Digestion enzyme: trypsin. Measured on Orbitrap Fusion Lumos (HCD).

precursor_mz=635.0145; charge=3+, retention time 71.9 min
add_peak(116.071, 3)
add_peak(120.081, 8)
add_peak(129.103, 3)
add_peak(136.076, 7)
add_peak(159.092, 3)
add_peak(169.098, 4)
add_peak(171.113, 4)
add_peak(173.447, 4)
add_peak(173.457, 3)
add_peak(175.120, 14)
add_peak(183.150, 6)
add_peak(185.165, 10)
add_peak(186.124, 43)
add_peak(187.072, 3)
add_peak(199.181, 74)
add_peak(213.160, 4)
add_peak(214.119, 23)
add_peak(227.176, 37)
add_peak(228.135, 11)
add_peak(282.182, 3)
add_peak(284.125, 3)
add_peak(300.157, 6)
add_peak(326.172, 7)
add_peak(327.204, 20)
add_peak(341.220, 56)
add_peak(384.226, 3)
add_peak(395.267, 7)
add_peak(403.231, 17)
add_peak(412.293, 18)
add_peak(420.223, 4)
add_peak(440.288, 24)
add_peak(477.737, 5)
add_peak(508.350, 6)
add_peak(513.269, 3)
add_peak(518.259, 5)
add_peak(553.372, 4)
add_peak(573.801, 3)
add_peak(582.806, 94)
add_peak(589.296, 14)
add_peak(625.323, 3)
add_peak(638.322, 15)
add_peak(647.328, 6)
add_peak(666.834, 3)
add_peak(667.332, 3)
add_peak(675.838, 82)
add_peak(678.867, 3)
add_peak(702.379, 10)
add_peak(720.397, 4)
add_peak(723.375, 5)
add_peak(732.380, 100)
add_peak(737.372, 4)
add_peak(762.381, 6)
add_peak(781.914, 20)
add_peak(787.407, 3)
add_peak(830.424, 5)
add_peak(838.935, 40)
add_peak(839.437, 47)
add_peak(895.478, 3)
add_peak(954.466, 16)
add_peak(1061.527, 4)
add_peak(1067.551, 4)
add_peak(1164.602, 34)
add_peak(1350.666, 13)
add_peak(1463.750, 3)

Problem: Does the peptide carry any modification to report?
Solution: Nope.

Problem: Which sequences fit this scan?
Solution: LLNVIGEPIDHLADLDR, probability 99%

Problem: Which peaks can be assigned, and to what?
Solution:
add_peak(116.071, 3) [?]
add_peak(120.081, 8) [?]
add_peak(129.103, 3) [?]
add_peak(136.076, 7) [?]
add_peak(159.092, 3) [?]
add_peak(169.098, 4) [?]
add_peak(171.113, 4) [internal-IG]
add_peak(173.447, 4) [?]
add_peak(173.457, 3) [?]
add_peak(175.120, 14) [y(1)+]
add_peak(183.150, 6) [?]
add_peak(185.165, 10) [internal-VI-CO]
add_peak(186.124, 43) [internal-NV-CO]
add_peak(187.072, 3) [internal-GE]
add_peak(199.181, 74) [a(2)+]
add_peak(213.160, 4) [internal-VI]
add_peak(214.119, 23) [internal-NV]
add_peak(227.176, 37) [b(2)+]
add_peak(228.135, 11) [internal-LN]
add_peak(282.182, 3) [?]
add_peak(284.125, 3) [internal-GEP]
add_peak(300.157, 6) [internal-IGE]
add_peak(326.172, 7) [internal-PID]
add_peak(327.204, 20) [internal-LNV]
add_peak(341.220, 56) [b(3)+]
add_peak(384.226, 3) [internal-NVIG]
add_peak(395.267, 7) [?]
add_peak(403.231, 17) [y(3)+]
add_peak(412.293, 18) [a(4)+]
add_peak(420.223, 4) [y(7)++]
add_peak(440.288, 24) [b(4)+]
add_peak(477.737, 5) [y(8)++]
add_peak(508.350, 6) [?]
add_peak(513.269, 3) [?]
add_peak(518.259, 5) [y(4)+]
add_peak(553.372, 4) [b(5)+]
add_peak(573.801, 3) [y(10)-H2O++]
add_peak(582.806, 94) [y(10)++]
add_peak(589.296, 14) [y(5)+]
add_peak(625.323, 3) [?]
add_peak(638.322, 15) [y(11)-H2O++]
add_peak(647.328, 6) [y(11)++]
add_peak(666.834, 3) [y(12)-H2O++]
add_peak(667.332, 3) [y(12)-H2O++ isotope]
add_peak(675.838, 82) [y(12)++]
add_peak(678.867, 3) [?]
add_peak(702.379, 10) [y(6)+]
add_peak(720.397, 4) [?]
add_peak(723.375, 5) [y(13)-H2O++]
add_peak(732.380, 100) [y(13)++]
add_peak(737.372, 4) [?]
add_peak(762.381, 6) [?]
add_peak(781.914, 20) [y(14)++]
add_peak(787.407, 3) [?]
add_peak(830.424, 5) [y(15)-NH3++]
add_peak(838.935, 40) [y(15)++]
add_peak(839.437, 47) [y(7)+]
add_peak(895.478, 3) [y(16)++]
add_peak(954.466, 16) [y(8)+]
add_peak(1061.527, 4) [?]
add_peak(1067.551, 4) [y(9)+]
add_peak(1164.602, 34) [y(10)+]
add_peak(1350.666, 13) [y(12)+]
add_peak(1463.750, 3) [y(13)+]

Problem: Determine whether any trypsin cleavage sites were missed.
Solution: Zero missed sites.